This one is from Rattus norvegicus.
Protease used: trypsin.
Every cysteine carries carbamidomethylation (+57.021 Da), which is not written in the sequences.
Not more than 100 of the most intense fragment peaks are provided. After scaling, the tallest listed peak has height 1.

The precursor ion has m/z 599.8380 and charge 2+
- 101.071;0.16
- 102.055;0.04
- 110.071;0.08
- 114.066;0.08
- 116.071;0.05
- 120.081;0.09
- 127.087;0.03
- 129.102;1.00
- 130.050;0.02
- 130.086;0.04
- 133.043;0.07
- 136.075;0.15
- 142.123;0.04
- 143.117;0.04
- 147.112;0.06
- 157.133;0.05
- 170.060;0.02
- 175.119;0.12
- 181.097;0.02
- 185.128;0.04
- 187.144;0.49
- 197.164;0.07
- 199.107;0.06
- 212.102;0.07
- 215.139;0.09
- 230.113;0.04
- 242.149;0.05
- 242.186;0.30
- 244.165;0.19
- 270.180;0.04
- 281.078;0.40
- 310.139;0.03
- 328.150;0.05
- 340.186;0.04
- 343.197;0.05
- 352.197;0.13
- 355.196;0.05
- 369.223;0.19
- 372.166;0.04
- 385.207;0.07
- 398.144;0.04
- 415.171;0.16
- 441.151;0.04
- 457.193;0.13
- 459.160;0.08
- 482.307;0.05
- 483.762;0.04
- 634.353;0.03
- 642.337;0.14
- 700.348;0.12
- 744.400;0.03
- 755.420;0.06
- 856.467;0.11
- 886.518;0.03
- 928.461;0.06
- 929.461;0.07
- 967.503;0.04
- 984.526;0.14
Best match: TIQTICLPPR
Confidence: 90%
Chemical formula: C52H91N15O15S | Calculated mass: 1197.6540 Da | Mass error: +6.2 ppm | Share of listed intensity explained: 32% | Protein: Urokinase-type plasminogen activator (Plau, P29598) | Location: 295-304 | Protein's organism: Rattus norvegicus | Order not fixed by the main ion series: T1-I2
Peak labels:
187.144,a2
369.223,y3
101.071,imm. Q
642.337,y5
984.526,y8
352.197,y3-17
175.119,y1
856.467,y7
215.139,b2
133.043,imm. C(cam)
755.420,y6
482.307,y4
343.197,b3
483.762,y8-18^2+
967.503,y8-17